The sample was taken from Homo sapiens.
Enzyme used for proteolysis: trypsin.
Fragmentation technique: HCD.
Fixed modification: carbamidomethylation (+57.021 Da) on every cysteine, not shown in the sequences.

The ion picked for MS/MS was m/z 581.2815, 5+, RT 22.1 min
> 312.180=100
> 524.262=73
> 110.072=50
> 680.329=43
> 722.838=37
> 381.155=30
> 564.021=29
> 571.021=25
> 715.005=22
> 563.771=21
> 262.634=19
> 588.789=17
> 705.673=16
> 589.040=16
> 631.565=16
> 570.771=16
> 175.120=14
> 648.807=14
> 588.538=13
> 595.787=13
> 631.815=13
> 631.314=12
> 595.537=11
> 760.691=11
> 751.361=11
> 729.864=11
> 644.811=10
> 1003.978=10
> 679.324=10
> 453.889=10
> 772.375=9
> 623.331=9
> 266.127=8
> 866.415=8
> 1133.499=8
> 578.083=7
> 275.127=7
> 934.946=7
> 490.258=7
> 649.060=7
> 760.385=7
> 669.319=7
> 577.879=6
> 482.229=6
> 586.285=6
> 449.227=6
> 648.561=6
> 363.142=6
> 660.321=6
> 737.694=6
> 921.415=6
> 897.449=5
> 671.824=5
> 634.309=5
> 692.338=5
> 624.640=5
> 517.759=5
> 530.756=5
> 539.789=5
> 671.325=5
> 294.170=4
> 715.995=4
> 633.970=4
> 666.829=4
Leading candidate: HQDHRKEEVEAVSGEHHHHVPDHR (very high)
Mods: none
Chemical formula: C121H180N46O39
Monoisotopic mass: 2901.3516 Da
Organism: Homo sapiens
Observed mass: 2901.371 Da
Order taken from the database: H1-Q2, H4-E8, V9-E10, G14-E15, P21-D22
Fragment annotation: y_1+ at 175.120, y_2+ at 312.180, y_4+ at 524.262, y_4++ at 262.634, y_5+ at 623.331, y_6+ at 760.385, y_7+ at 897.449, y_7++ at 449.227, y_8++ at 517.759, y_9++ at 586.285, y_11++ at 679.324, y_12++ at 722.838, y_12+++ at 482.229, y_13++ at 772.375, b_2+ at 266.127, b_3+ at 381.155, b_8++ at 530.756, b_10++ at 644.811, b_11++ at 680.329, b_11+++ at 453.889, b_12++ at 729.864, b_15++ at 866.415, b_16++ at 934.946, b_17+++ at 669.319, b_18+++ at 715.005, b_19+++ at 760.691, y_2-H2O+ at 294.170, b_3-H2O+ at 363.142, b_11-H2O++ at 671.325, prec-NH3^5 at 577.879, int HH at 275.127, H immonium at 110.072, prec-NH3^5 isotope at 578.083, b_11-H2O++ isotope at 671.824